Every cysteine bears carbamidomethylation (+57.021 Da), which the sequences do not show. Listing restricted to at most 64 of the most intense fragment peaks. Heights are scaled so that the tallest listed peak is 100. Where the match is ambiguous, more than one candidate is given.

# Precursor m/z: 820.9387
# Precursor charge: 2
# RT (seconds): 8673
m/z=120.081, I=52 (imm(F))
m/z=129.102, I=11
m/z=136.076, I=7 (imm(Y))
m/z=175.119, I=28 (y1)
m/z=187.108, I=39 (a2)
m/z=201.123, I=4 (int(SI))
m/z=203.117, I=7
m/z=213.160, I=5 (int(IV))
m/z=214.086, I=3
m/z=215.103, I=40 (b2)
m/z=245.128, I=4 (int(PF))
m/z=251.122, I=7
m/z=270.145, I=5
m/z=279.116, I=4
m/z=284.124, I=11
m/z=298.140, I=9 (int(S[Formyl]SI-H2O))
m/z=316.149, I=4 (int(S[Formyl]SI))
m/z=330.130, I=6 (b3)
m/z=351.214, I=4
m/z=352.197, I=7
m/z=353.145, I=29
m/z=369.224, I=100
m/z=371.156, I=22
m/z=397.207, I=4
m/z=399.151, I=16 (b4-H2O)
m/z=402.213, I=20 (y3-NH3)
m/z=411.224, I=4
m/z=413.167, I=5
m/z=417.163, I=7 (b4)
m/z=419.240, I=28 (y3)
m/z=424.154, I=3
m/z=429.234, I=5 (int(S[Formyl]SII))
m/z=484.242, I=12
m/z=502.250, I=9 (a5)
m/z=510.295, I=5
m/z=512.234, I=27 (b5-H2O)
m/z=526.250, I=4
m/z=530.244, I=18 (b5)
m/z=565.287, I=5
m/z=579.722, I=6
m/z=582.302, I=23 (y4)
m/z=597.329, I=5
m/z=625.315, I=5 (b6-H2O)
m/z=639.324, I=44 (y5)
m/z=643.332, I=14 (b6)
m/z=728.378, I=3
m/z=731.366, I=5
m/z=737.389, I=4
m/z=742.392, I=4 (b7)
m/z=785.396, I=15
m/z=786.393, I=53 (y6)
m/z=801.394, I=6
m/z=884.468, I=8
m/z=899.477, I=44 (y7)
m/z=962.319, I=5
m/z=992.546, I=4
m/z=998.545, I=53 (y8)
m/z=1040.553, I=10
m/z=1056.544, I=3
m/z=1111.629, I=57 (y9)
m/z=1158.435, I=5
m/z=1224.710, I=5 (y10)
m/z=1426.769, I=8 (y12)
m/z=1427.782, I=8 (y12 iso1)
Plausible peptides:
1. DVS[Formyl]SIIVLFGYPFR [45%]
2. DVSS[Formyl]IIVLFGYPFR [45%]
Source protein: Synaptophysin-like protein 2 (Sypl2, O89104); Location: 72-85; Protein's organism: Mus musculus; Precursor neutral mass: 1639.863 Da

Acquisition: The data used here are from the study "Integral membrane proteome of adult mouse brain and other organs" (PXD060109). Sample source (organism): Mus musculus. Proteins were proteolysed with trypsin.